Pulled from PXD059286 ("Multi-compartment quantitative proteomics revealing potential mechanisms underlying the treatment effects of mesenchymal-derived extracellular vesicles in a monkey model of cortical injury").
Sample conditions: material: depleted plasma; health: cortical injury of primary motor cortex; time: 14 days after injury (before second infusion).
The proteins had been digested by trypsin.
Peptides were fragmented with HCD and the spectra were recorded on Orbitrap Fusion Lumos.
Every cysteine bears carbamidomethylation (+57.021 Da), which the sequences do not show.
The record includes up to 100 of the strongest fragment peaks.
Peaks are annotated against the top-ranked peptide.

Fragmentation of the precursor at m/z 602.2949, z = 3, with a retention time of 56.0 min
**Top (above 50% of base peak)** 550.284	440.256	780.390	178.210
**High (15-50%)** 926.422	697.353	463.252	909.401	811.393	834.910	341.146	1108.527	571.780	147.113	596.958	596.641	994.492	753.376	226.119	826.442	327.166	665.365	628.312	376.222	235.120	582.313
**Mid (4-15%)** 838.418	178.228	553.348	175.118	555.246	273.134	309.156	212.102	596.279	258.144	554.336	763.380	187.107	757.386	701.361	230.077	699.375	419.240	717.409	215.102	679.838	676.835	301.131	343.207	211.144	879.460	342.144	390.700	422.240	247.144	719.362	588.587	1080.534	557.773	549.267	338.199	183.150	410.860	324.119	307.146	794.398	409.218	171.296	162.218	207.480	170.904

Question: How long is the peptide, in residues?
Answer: It contains 16 residues.

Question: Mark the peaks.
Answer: 550.284 y5, 440.256 b4, 780.390 b7, 926.422 y8, 697.353 y6, 463.252 y4, 909.401 y8-NH3, 811.393 y7, 341.146 int(PQD), 1108.527 b10, 147.113 y1, 994.492 b9, 226.119 int(QP), 327.166 int(PTQ), 665.365 b6, 376.222 y3, 555.246 int(PQDVD), 309.156 int(PTQ-H2O), 258.144 y2-NH3, 187.107 int(DV-CO), 230.077 int(DN), 215.102 int(DV), 211.144 b2, 879.460 b8, 422.240 b4-H2O, 1080.534 a10, 183.150 a2

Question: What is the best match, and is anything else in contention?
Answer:
- LPTQPQDVDNFSSTQK, 98%

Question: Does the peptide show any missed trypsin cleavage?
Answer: No missed sites.

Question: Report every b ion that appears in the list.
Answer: b2, b4, b6, b7, b8, b9 and b10.